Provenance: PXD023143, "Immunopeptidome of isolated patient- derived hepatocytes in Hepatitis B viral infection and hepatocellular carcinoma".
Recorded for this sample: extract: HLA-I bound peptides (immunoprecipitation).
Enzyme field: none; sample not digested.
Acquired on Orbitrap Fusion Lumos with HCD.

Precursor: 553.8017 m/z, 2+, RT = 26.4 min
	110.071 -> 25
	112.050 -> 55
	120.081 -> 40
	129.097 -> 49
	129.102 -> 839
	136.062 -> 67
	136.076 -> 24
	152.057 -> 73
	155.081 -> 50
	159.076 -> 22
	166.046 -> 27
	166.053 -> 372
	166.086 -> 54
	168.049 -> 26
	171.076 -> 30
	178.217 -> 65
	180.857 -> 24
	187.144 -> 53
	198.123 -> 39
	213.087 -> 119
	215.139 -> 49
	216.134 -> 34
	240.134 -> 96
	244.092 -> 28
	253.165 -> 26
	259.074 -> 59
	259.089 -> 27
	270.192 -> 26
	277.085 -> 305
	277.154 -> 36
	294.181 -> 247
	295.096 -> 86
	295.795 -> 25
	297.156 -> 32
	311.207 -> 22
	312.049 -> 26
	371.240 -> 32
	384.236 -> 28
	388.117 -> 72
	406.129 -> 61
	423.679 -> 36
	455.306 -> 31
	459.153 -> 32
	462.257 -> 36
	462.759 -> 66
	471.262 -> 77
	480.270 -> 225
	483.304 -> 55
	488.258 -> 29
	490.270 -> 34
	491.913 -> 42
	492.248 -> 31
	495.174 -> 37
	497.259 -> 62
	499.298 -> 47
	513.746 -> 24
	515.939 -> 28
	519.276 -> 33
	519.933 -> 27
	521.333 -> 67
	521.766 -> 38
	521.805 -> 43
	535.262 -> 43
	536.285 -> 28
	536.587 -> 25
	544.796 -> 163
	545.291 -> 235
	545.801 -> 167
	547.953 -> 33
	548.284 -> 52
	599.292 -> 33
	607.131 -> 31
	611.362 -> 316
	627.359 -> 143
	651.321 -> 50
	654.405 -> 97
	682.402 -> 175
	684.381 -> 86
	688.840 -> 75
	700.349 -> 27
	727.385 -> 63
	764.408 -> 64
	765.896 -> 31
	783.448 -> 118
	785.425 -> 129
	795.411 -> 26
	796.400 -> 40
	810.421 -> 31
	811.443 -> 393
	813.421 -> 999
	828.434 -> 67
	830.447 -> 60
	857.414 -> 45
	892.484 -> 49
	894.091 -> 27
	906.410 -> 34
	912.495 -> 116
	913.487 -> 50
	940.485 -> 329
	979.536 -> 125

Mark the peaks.
166.086,y(1)
294.181,y(2)
497.259,y(8)^2
215.139,b(2)
371.240,b(3)
499.298,b(4)
627.359,b(5)
684.381,b(6)
813.421,b(7)
471.262,b(8)^2
277.154,y(2)-17
488.258,y(8)-18^2
795.411,b(7)-18
796.400,b(7)-17
462.257,b(8)-18^2
187.144,a(2)
785.425,a(7)
544.796,parent-18^2
545.291,parent-17^2
120.081,Imm-F

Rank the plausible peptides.
- ITRQQGEKF [very high, 99%]
Probable second peptide in the scan: LRNVQAEEM[+15.9949] [z=2] - y(1) 166.053, b(2) 270.192, y(2) 295.096, b(3) 384.236, b(4) 483.304, y(4) 495.174, b(5) 611.362, b(6) 682.402, b(7) 811.443, b(8) 940.485